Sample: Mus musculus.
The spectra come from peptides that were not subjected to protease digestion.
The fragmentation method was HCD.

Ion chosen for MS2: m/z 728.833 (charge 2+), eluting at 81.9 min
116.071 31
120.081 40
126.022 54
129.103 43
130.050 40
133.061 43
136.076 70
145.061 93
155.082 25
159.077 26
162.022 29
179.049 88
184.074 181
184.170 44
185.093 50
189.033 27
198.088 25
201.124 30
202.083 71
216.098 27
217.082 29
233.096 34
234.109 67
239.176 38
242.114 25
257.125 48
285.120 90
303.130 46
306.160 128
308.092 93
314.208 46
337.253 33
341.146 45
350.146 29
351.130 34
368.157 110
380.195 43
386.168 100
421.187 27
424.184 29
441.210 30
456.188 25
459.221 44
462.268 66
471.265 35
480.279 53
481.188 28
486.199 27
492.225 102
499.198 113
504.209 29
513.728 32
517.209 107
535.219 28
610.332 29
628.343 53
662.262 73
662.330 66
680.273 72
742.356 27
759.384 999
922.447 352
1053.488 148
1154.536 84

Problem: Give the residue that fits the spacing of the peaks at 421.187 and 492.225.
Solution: The gap is 71.038, which matches alanine (A), residue mass 71.037.

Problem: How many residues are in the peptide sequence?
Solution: It has 14 residues.

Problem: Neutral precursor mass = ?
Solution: 1455.651 Da; that is (m/z − 1.00728) times 2.

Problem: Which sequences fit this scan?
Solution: SGGTTMYPGIADRM (0.99)

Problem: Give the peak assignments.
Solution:
- immonium Y, 136.076
- b2+, 145.061
- internal-PG, 155.082
- internal-GT, 159.077
- b3-H2O+, 184.074
- internal-GGT-H2O, 198.088
- b3+, 202.083
- internal-GGT, 216.098
- internal-TM, 233.096
- b4-H2O+, 285.120
- b4+, 303.130
- y2+, 306.160
- y7++, 380.195
- b5-H2O+, 386.168
- y3+, 421.187
- y4+, 492.225
- b6-H2O+, 517.209
- b6+, 535.219
- internal-PGIADR, 610.332
- y6+, 662.330
- b7-H2O+, 680.273
- y7-NH3+, 742.356
- y7+, 759.384
- y8+, 922.447
- y9+, 1053.488
- y10+, 1154.536

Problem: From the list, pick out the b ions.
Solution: b2, b3, b4 and b6.

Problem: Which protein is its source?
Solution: Actin, cytoplasmic 2 (Actg1, P63260), residues 300 to 313 (not unique: other genes encoding it, 6).

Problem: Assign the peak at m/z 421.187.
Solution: That's y3+ at m/z 421.187, in other words the last 3 residues (DRM), charge 1+.

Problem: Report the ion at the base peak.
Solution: The peak at m/z 759.384 comes from y7+, that is, the last 7 residues (PGIADRM), charge 1+.